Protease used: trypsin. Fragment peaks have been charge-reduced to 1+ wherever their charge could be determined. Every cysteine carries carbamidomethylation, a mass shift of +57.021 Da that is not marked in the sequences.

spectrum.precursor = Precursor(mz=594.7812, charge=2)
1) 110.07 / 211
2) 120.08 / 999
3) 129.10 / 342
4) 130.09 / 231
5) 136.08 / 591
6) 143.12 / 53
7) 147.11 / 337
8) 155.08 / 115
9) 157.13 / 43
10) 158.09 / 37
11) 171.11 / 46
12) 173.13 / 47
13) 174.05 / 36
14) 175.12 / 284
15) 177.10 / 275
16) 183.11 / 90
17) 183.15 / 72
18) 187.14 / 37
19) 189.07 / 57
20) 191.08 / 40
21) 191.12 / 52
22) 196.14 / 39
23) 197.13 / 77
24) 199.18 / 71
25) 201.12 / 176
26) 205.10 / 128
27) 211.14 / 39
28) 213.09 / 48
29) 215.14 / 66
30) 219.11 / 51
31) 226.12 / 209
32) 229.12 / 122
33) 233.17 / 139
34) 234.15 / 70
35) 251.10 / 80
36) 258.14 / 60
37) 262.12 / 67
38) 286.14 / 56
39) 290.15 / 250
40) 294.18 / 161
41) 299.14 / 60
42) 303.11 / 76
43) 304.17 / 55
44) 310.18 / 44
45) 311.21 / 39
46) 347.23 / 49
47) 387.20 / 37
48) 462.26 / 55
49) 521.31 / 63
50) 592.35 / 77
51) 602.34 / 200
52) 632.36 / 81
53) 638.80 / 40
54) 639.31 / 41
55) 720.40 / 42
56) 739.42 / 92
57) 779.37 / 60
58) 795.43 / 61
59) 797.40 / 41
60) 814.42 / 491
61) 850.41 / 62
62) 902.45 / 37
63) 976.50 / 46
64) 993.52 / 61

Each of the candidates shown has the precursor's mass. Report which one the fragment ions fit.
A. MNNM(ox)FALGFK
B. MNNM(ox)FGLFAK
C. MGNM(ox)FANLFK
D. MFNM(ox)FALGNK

The peptide is MGNM(ox)FANLFK (C).

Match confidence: 0.99
Annotated peaks:
120.08 immonium F
129.10 y1-H2O
147.11 y1
130.09 y1-NH3
294.18 y2
739.42 y6
592.35 y5
303.11 b3
521.31 y4
993.52 y9-CH4SO
189.07 b2